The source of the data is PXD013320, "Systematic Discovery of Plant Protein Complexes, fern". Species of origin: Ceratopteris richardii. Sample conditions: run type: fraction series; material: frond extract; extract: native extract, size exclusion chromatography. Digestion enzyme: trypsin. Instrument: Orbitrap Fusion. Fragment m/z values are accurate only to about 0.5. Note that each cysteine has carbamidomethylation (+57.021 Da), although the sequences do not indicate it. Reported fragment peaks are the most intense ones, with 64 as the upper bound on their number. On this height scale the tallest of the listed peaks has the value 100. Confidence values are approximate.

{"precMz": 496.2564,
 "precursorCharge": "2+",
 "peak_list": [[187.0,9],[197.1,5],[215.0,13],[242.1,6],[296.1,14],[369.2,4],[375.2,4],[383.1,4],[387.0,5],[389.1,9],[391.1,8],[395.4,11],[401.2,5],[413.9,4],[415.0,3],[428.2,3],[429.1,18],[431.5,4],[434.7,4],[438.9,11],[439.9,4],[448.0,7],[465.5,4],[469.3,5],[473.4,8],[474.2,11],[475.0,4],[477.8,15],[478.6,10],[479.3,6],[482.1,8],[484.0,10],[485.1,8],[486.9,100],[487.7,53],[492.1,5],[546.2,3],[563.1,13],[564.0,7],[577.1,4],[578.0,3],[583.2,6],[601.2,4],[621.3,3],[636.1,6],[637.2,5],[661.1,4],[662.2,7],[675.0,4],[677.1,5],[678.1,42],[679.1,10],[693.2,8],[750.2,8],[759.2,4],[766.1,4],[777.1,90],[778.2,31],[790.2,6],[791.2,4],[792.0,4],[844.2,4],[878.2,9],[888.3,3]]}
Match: LTVDATTDR
ID confidence: 0.99
PTMs: none
Monoisotopic mass: 990.4982 Da
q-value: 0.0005
From protein: Inositol-1-monophosphatase (KP509_30G067000, A0A8T2R542)
Organism: Ceratopteris richardii
Neutral mass: 990.498 Da
Order not shown by the fragments: T7-R9
Fragment annotation:
a2	187.0
b2	215.0
b3-H2O	296.1
y7^2+	389.1
y3	391.1
b4	429.1
y4-H2O	474.2
b5-H2O	482.1
precursor-H2O^2+	486.9
y4	492.1
y5-NH3	546.2
y5	563.1
b6-H2O	583.2
b6	601.2
y6-NH3	661.1
y6	678.1
y6 iso1	679.1
y7-H2O	759.2
y7	777.1
y7 iso1	778.2
y8	878.2